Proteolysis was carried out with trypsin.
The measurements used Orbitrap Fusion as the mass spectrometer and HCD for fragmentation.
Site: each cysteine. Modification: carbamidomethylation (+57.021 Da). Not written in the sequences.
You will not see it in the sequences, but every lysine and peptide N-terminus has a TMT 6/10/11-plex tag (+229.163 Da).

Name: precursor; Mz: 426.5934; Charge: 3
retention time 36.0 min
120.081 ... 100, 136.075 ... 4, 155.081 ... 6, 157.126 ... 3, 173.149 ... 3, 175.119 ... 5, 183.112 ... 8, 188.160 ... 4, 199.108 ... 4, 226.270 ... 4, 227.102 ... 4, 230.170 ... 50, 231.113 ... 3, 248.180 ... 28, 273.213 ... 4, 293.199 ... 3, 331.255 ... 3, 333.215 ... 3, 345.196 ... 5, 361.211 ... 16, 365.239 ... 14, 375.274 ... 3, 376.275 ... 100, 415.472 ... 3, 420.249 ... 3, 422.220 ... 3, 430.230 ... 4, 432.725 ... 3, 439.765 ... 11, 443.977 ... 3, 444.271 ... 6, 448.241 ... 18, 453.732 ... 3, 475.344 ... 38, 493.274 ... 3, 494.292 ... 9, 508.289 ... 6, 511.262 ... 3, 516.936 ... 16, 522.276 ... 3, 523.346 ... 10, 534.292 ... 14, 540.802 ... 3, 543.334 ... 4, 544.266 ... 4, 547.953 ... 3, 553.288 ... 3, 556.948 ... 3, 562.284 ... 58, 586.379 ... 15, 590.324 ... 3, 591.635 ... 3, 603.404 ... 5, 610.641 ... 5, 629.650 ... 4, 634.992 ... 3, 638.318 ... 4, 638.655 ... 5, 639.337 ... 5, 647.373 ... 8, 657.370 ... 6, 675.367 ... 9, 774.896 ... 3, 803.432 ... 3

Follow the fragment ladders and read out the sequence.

The precursor at m/z 426.5934 with charge 3+ has a neutral mass of 1276.758 Da.

We read the y series from the C-terminus, starting from water plus a proton (19.018):
y1 376.275: +357.257 = K(+229.16)
y2 475.344: +99.069 = V
y3 603.404: +128.060 = Q
The whole peptide (MH+) lies 674.36 above the last y ion, matching an open gap

b series, N-terminal residue first, counted from a proton (1.007):
b1 361.211: +360.204 = M with the terminal +229.16
b2 448.241: +87.030 = S
b3 562.284: +114.043 = N
b4 675.367: +113.083 = L/I
b5 803.432: +128.065 = Q
Going from the last b ion to the whole peptide (MH+ minus water): 456.32 = a gap (could be K(+229.16) + V, in either order)

The spectrum is assigned to MSNLQVK, calculated mass 1276.758 Da. These steps cannot tell L from I.

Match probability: 0.98
Identified fragments:
m/z 376.275: y(1)
m/z 562.284: b(3)
m/z 230.170: intact tag
m/z 475.344: y(2)
m/z 448.241: b(2)
m/z 361.211: b(1)
m/z 586.379: y(3)-NH3
m/z 534.292: a(3)
m/z 675.367: b(4)
m/z 647.373: a(4)
m/z 603.404: y(3)
m/z 430.230: b(2)-H2O
m/z 803.432: b(5)
m/z 333.215: a(1)
m/z 420.249: a(2)